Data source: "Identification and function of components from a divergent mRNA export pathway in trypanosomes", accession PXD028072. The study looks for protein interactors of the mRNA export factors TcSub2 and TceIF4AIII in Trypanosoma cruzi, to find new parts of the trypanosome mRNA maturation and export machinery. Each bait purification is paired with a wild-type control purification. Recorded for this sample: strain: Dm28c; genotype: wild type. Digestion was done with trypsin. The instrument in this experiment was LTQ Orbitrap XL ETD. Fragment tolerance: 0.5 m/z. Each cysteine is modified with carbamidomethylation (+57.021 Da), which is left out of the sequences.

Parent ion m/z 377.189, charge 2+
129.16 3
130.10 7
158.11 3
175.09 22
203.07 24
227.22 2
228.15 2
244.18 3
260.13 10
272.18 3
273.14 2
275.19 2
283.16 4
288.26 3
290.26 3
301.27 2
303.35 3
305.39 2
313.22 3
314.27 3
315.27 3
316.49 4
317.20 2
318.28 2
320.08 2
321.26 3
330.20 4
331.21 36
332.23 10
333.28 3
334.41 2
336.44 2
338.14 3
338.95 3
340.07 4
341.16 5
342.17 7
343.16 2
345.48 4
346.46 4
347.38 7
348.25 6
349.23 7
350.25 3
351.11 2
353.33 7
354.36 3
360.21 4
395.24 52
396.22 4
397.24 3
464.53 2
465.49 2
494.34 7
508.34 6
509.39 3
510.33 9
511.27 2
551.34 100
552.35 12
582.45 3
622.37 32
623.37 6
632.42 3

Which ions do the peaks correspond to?
y2 (338.14); y3 (395.24); y4 (494.34); y5 (551.34); y6 (622.37); b2 (203.07); b3 (260.13); y1-17 (158.11); b4-18 (341.16); a4 (331.21); a2 or y1 (175.09); y3 iso1 (396.22); y5 iso1 (552.35); y6 iso1 (623.37)

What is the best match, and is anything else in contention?
MAGVGYR
Match confidence: high, 99%

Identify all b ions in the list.
b2 and b3.

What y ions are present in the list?
y2, y3, y4, y5 and y6.

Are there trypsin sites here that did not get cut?
No missed cleavages.

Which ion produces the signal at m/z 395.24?
The signal at m/z 395.24 is annotated y3: the last 3 residues (GYR), charge 1+.